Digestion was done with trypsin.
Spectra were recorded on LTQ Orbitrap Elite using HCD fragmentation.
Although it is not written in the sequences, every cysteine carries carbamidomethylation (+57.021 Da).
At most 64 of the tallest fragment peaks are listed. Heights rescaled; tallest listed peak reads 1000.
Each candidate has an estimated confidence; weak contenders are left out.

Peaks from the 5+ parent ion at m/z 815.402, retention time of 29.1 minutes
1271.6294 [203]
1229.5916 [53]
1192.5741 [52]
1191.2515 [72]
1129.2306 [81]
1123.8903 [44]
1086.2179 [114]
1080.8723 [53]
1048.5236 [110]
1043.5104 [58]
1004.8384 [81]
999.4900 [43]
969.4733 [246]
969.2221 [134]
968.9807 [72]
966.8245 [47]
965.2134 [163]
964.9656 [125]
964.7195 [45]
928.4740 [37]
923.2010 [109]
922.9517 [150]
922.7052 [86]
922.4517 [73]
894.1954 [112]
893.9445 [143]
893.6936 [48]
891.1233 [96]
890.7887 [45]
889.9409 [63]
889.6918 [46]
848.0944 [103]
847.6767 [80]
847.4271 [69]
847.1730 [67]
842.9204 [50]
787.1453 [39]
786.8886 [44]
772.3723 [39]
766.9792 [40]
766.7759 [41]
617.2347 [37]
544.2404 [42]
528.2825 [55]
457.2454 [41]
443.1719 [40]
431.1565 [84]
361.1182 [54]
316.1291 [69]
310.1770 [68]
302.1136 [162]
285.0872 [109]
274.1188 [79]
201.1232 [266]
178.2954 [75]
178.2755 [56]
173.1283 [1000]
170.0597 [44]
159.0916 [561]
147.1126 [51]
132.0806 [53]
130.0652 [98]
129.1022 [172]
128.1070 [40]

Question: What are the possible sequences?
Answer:
1. TVWDWELMNDIKPIWQRPSKEVEEDEYKAFYK | 99%

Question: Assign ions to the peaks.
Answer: 147.11 = y1, 310.18 = y2, 457.25 = y3, 528.28 = y4, 1271.63 = y20^2+, 848.09 = y20^3+, 890.79 = y21^3+, 928.47 = y22^3+, 966.82 = y23^3+, 1004.84 = y24^3+, 1048.52 = y25^3+, 1086.22 = y26^3+, 1129.23 = y27^3+, 1191.25 = y28^3+, 1229.59 = y29^3+, 201.12 = b2, 129.10 = y1-H2O, 922.45 = y15-H2O^2+, 173.13 = a2, 274.12 = internal WD-CO, 302.11 = internal WD, 316.13 = internal WE, 361.12 = internal MND, 431.16 = internal DWE, 544.24 = internal DWEL, 617.23 = internal WDWE, 159.09 = imm(W), 891.12 = y21^3+ iso1, 922.95 = y15-H2O^2+ iso1

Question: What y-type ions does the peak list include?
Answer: y1, y2, y3, y4, y20, y21, y22, y23, y24, y25, y26, y27, y28 and y29.

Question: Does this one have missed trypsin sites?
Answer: It contains 2, located after K20 and K28.

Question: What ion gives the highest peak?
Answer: The signal at m/z 173.1283 is annotated a2: the first 2 residues (TV), charge 1+, minus CO.

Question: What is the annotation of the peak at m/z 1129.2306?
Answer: The ion y27^3+ accounts for m/z 1129.2306: the last 27 residues (ELMNDIKPIWQRPSKEVEEDEYKAFYK), charge 3+.